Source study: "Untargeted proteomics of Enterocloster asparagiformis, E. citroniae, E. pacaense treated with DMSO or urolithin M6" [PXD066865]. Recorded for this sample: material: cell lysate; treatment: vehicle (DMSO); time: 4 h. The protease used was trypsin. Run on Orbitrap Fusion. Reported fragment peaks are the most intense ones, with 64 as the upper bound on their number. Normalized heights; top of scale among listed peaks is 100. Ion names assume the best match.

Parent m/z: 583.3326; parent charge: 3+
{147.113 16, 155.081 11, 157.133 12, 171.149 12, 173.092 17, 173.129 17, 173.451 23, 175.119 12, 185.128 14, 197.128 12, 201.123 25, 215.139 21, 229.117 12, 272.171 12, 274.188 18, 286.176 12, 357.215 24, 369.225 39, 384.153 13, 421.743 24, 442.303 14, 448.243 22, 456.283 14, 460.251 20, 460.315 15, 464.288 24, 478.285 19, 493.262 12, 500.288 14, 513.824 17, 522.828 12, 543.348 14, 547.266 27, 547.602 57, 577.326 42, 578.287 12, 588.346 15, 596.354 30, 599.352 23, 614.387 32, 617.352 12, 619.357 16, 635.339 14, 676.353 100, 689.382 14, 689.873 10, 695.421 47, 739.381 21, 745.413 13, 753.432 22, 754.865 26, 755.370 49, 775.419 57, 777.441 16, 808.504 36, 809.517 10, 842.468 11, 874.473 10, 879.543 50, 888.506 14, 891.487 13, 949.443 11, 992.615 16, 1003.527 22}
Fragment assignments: 147.11 [y1 +K], 448.24 [y4 +TAE], 676.35 [y6 +VE], 775.42 [y7 +V], 888.51 [y8 +I], 1003.53 [y9 +D], 689.38 [y12(2+) +FVK], 753.43 [y13(2+) +K], 493.26 [y9-H2O(2+)], 500.29 [b4-H2O], 599.35 [b5-H2O], 842.47 [b7-H2O], 421.74 [b7-H2O(2+)], 478.29 [b8-H2O(2+)], 215.14 [a2], 577.33 [parent-H2O(3+)], 357.22 [int(KDI)], 456.28 [int(VKDI)]
Candidates, best first:
#1 ELKFVKDIVVETAEK	99%
Formula: C80H134N18O25; Calculated mass: 1746.9768 Da; Precursor mass error: -0.4 ppm; Matched intensity: 34%; Protein: Pyruvate, phosphate dikinase (ppdK, C0CX47); Neutral mass: 1746.976 Da; Stretches of unproven order: E1-L2, F4-K6, V10-E11, T12-E14